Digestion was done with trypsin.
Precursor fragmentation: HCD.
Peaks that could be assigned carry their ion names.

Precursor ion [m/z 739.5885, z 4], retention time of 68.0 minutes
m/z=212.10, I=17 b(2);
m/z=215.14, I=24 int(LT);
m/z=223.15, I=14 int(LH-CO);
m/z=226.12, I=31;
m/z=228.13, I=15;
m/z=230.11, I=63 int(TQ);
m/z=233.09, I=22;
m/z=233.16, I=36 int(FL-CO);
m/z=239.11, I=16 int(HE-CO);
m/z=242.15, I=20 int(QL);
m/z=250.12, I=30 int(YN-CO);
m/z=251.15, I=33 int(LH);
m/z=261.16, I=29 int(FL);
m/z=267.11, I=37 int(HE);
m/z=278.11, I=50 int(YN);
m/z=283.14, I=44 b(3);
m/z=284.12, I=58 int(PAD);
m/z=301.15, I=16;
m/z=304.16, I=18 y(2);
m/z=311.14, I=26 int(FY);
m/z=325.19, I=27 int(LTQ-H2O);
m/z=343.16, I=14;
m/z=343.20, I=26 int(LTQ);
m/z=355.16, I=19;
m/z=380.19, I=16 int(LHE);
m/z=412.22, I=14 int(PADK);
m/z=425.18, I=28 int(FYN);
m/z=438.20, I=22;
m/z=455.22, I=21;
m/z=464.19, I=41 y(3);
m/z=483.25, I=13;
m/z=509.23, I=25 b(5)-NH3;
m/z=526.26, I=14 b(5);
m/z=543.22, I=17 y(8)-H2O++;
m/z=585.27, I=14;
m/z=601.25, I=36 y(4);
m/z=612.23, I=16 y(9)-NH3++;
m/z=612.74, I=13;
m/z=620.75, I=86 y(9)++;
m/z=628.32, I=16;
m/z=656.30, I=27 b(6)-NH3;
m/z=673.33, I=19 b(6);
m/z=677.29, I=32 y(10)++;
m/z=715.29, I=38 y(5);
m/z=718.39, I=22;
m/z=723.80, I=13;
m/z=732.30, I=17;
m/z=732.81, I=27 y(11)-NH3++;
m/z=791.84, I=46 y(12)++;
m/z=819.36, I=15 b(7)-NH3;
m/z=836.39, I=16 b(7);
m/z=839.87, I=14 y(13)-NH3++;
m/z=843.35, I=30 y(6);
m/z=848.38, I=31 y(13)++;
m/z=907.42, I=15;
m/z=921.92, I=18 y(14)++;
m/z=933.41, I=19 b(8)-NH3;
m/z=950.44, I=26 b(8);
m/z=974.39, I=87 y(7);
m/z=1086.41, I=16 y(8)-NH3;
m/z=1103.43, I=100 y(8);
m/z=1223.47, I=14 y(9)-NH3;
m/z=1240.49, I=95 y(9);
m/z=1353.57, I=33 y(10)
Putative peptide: (carb)-APADKFYNYFLTQLHEMQNHC(cam)ER - fair, 70%; or APADK(carb)FYNYFLTQLHEMQNHC(cam)ER - speculative, 5%
Same sequence; the site is what is uncertain.
Precursor neutral mass: 2954.325 Da